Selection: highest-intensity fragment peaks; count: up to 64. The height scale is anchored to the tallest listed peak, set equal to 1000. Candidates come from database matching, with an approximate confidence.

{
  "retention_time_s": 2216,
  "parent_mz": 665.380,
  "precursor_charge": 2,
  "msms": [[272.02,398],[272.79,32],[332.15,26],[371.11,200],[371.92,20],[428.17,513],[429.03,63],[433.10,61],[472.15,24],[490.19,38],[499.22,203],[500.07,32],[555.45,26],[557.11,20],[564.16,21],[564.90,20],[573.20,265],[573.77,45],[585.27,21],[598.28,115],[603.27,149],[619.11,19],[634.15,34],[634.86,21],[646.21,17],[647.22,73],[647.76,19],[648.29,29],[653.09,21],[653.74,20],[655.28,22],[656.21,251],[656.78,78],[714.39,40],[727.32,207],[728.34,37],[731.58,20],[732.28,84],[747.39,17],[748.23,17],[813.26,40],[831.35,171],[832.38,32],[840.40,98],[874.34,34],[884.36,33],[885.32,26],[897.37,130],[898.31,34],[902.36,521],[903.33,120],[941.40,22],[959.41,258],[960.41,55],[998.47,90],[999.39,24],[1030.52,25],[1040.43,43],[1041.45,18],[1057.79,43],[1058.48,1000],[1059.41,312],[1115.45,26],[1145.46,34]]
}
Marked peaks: 272.02 is y2 +PR | 371.11 is y3 +V | 428.17 is y4 +G | 499.22 is y5 +A | 598.28 is y6 +V | 727.32 is y7 +E | 840.40 is y8 +I | 897.37 is y9 +G | 998.47 is y10 +T | 1145.46 is y11 +F | 573.20 is y11^2+ | 332.15 is b3 +AIF | 433.10 is b4 +T | 490.19 is b5 +G | 603.27 is b6 +I | 732.28 is b7 +E | 831.35 is b8 +V | 902.36 is b9 +A | 959.41 is b10 +G | 1058.48 is b11 +V | 472.15 is b5-H2O | 585.27 is b6-H2O | 714.39 is b7-H2O | 813.26 is b8-H2O | 884.36 is b9-H2O | 941.40 is b10-H2O | 1040.43 is b11-H2O | 1030.52 is a11 | 656.21 is p-H2O^2+ | 371.92 is y3 isotope | 429.03 is y4 isotope | 500.07 is y5 isotope | 728.34 is y7 isotope | 832.38 is b8 isotope | 898.31 is y9 isotope | 903.33 is b9 isotope | 960.41 is b10 isotope | 999.39 is y10 isotope | 1059.41 is b11 isotope
Proposed peptide: AIFTGIEVAGVPR 0.99
Modifications: none
Calculated mass: 1328.7452 Da
Cleavages seen: 10 of 12
Order not shown by the fragments: A1-I2, P12-R13

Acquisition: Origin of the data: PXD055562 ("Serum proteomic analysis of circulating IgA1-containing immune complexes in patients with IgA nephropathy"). The sample: organism: Homo sapiens; material: blood serum; extract: polymeric IgA1 fraction. Enzyme used for proteolysis: trypsin. Measured on LTQ Orbitrap Velos. Fragment masses are of low resolution, good to about 0.5 m/z.